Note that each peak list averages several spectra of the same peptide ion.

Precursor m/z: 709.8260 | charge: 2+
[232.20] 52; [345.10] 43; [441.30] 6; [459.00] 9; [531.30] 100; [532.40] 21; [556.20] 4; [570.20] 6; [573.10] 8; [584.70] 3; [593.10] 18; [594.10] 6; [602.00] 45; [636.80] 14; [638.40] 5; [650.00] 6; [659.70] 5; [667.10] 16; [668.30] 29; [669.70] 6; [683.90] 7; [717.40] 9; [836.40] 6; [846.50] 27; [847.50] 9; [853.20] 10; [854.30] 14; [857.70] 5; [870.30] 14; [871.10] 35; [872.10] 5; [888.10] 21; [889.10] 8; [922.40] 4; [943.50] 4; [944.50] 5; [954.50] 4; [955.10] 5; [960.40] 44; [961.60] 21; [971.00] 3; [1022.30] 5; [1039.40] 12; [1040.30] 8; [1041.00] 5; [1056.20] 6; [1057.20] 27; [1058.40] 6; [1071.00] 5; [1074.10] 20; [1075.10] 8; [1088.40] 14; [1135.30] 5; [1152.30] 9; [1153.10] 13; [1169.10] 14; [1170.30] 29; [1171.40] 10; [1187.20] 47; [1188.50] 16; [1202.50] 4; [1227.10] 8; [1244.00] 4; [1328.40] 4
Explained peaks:
232.20,y2 +GR
345.10,y3 +I
531.30,y4 +W
717.40,y5 +W
846.50,y6 +E
960.40,y7 +N
1088.40,y8 +Q
1202.50,y9 +N
602.00,y9²⁺
459.00,b4
573.10,b5 +N
888.10,b7 +EW
1074.10,b8 +W
1187.20,b9 +I
556.20,b5-NH3
870.30,b7-H2O
1056.20,b8-H2O
1057.20,b8-NH3
1170.30,b9-NH3
532.40,y4 13C
847.50,y6 13C
889.10,b7 13C
961.60,y7 13C
1075.10,b8 13C
1171.40,b9-NH3 13C
Potential peptides: {"TDNQNEWWIGR": "99%"}
Formula: C62H87N19O20 | Calculated mass: 1417.6375 Da | Bonds covered: 8 of 10 | From protein: Protein hob1 (hob1, O74352) | Species: Schizosaccharomyces pombe

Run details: Biological source: Schizosaccharomyces pombe. The fragmentation method was CID. Expect fragment mass errors of up to 0.5 m/z.